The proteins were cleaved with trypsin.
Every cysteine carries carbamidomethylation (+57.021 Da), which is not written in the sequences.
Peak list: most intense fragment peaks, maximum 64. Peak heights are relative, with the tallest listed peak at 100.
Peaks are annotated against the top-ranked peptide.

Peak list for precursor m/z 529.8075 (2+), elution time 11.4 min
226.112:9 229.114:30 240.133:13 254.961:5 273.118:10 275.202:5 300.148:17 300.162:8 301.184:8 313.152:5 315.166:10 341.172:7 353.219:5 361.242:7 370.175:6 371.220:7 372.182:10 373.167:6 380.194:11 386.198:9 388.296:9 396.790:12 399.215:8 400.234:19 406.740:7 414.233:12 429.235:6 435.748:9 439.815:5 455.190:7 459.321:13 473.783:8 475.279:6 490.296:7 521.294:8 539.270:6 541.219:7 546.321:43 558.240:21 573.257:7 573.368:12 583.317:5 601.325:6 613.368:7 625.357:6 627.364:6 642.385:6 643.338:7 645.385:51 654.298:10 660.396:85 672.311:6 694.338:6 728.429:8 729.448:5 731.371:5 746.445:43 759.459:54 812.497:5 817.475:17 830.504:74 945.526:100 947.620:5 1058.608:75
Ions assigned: [(275.202, "y2"), (388.296, "y3"), (459.321, "y4"), (573.368, "y5"), (660.396, "y6"), (759.459, "y7"), (830.504, "y8"), (945.526, "y9"), (229.114, "b2"), (300.148, "b3"), (399.215, "b4"), (642.385, "y6-H2O"), (812.497, "y8-H2O"), (654.298, "b7-NH3"), (521.294, "precursor-NH3++"), (1058.608, "precursor"), (273.118, "SNA internal"), (372.182, "AVSN internal"), (373.167, "DAVS internal"), (386.198, "SNAL internal")]
Call: LDAVSNALKK - 0.99
Formula: C46H83N13O15; Theoretical neutral mass: 1057.6132 Da; Intensity explained: 54%; Bonds covered: 8 of 9; Residues whose order the peaks leave open: none